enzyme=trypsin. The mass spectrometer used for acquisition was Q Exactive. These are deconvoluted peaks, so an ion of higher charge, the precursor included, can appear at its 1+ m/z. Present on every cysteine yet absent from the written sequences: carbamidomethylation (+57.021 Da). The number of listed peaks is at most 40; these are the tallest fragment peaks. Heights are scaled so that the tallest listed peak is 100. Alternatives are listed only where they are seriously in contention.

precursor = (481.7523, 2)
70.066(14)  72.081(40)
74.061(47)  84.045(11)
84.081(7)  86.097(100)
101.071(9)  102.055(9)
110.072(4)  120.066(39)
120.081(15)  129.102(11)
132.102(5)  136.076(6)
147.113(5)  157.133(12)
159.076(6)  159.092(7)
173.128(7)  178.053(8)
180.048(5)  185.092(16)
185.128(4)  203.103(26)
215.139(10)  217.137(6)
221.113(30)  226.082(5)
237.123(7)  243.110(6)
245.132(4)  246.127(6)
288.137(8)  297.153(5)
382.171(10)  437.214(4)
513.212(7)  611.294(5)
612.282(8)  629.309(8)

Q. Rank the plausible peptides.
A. QNVGMVITT
Match confidence: very high, 99%
Alternatives: none found

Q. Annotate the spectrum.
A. 72.081 -> immonium V; 74.061 -> immonium T; 84.045 -> immonium Q-NH3; 86.097 -> immonium L/I; 101.071 -> a(1); 102.055 -> y(1)-H2O; 120.066 -> y(1); 203.103 -> y(2)-H2O; 215.139 -> int(IT); 221.113 -> y(2); 226.082 -> b(2)-NH3; 243.110 -> b(2); 288.137 -> int(VGM); 382.171 -> b(4)-NH3; 513.212 -> b(5)-NH3; 611.294 -> b(6)-H2O; 612.282 -> b(6)-NH3; 629.309 -> b(6)